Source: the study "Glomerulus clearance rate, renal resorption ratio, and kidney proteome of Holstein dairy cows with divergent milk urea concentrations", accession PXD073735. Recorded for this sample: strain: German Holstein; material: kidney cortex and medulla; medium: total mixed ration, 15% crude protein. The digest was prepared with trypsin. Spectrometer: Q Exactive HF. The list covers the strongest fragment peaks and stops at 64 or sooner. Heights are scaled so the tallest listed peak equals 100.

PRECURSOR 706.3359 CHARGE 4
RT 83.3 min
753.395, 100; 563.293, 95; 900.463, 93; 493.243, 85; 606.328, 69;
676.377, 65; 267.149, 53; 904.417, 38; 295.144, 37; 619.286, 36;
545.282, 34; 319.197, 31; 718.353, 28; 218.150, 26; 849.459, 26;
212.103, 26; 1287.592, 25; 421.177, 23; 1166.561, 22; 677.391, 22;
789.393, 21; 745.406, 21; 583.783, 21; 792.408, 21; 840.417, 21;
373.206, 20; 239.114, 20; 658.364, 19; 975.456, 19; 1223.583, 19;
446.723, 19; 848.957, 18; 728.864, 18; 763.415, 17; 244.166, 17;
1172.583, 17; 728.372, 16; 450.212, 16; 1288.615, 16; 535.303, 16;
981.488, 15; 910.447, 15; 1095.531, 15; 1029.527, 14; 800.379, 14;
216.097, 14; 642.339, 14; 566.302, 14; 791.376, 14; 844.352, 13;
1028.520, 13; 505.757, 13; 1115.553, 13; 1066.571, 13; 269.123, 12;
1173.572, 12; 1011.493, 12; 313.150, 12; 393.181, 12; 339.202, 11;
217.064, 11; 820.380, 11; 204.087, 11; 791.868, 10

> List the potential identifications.
HTGPGILSM(+15.99)ANAGPNTN(+0.98)GSQFFIC(+71.04)TAK (probable, 90%); else HTGPGILSM(+15.99)ANAGPN(+0.98)TNGSQFFIC(+71.04)TAK (unlikely, 5%)

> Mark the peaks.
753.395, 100 [y6]; 563.293, 95 [b6]; 900.463, 93 [y7]; 493.243, 85 [y4]; 606.328, 69 [y5];
676.377, 65 [b7]; 267.149, 53 [internal FF-CO]; 904.417, 38 [?]; 295.144, 37 [internal FF]; 619.286, 36 [?];
545.282, 34 [b6-H2O]; 319.197, 31 [y3]; 718.353, 28 [?]; 218.150, 26 [y2]; 849.459, 26 [?];
212.103, 26 [internal PN]; 1287.592, 25 [y11]; 421.177, 23 [?]; 1166.561, 22 [b12]; 677.391, 22 [?];
789.393, 21 [?]; 745.406, 21 [b8-H2O]; 583.783, 21 [b12++]; 792.408, 21 [?]; 840.417, 21 [?];
373.206, 20 [b8-H2O++]; 239.114, 20 [b2]; 658.364, 19 [b7-H2O]; 975.456, 19 [?]; 1223.583, 19 [b13];
446.723, 19 [b9-H2O++]; 848.957, 18 [?]; 728.864, 18 [?]; 763.415, 17 [b8]; 244.166, 17 [?];
1172.583, 17 [y10]; 728.372, 16 [?]; 450.212, 16 [b5]; 1288.615, 16 [?]; 535.303, 16 [?];
981.488, 15 [b10]; 910.447, 15 [b9]; 1095.531, 15 [b11]; 1029.527, 14 [y8 isotope]; 800.379, 14 [y14++];
216.097, 14 [internal NT]; 642.339, 14 [?]; 566.302, 14 [?]; 791.376, 14 [y14-H2O++]; 844.352, 13 [?];
1028.520, 13 [y8]; 505.757, 13 [y8-H2O++]; 1115.553, 13 [y9]; 1066.571, 13 [?]; 269.123, 12 [internal GPN];
1173.572, 12 [?]; 1011.493, 12 [y8-NH3]; 313.150, 12 [internal PNT]; 393.181, 12 [?]; 339.202, 11 [?];
217.064, 11 [?]; 820.380, 11 [y15-NH3++]; 204.087, 11 [?]; 791.868, 10 [y14-NH3++]

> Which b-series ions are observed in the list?
b2, b5, b6, b7, b8, b9, b10, b11, b12 and b13.

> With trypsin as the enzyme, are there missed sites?
No missed sites.